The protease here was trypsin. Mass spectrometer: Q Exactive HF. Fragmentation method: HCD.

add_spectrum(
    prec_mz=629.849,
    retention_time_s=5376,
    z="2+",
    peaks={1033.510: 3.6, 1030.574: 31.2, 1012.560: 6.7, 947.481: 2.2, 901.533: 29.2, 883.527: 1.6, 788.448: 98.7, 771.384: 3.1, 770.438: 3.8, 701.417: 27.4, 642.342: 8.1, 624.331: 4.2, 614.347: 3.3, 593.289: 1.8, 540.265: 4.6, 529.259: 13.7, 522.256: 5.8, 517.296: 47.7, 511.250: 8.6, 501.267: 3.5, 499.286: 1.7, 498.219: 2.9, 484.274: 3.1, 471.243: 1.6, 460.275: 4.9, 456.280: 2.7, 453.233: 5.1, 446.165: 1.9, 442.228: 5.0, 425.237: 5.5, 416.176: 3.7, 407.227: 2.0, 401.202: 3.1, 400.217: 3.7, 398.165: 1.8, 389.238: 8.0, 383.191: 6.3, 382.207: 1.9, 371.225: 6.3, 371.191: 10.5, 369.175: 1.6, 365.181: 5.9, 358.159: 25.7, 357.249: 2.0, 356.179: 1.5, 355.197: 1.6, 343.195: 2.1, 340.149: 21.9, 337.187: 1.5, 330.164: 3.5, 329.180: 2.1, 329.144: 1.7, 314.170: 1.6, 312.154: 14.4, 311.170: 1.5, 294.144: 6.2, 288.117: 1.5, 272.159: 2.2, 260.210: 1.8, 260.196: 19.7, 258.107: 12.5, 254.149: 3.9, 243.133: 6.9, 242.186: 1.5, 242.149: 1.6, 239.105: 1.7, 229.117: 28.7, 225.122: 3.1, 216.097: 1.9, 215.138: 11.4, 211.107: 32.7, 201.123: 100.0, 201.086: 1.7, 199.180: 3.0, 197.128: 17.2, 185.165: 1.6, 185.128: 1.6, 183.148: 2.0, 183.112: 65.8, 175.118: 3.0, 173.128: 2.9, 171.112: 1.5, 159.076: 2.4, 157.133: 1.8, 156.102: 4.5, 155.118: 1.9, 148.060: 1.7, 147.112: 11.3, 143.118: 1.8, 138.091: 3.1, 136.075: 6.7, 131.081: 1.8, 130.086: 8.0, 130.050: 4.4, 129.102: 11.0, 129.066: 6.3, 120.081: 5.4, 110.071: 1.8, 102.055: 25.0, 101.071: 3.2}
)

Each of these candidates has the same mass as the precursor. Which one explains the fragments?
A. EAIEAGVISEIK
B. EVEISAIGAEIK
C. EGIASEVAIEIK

B; EVEISAIGAEIK. The counts of b and y ions that match are 5 for A, 12 for B and 4 for C.

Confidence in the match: 99%
Assignments: int(GA-CO) 101.071 | a1 102.055 | int(GA) 129.066 | y1-H2O 129.102 | y1-NH3 130.086 | int(SA-CO) 131.081 | int(IG-CO) 143.118 | y1 147.112 | int(AI-CO) 157.133 | int(SA) 159.076 | int(IG) 171.112 | int(AI) 185.128 | int(AE) 201.086 | a2 201.123 | b2-H2O 211.107 | int(EI-CO) 215.138 | int(EI-H2O) 225.122 | b2 229.117 | int(AIG) 242.149 | y2-H2O 242.186 | int(EI) 243.133 | int(ISA-H2O) 254.149 | int(GAE) 258.107 | y2 260.196 | int(ISA) 272.159 | int(AEI) 314.170 | int(SAIG) 329.180 | a3 330.164 | b3-H2O 340.149 | b3 358.159 | int(IGAE) 371.191 | y3-H2O 371.225 | y3 389.238 | int(EISA) 401.202 | b4-H2O 453.233 | y4 460.275 | b4 471.243 | y5-H2O 499.286 | y5 517.296 | b5-H2O 540.265 | y7 701.417 | y8-H2O 770.438 | y8 788.448 | y9-H2O 883.527 | y9 901.533 | y10-H2O 1012.560 | y10 1030.574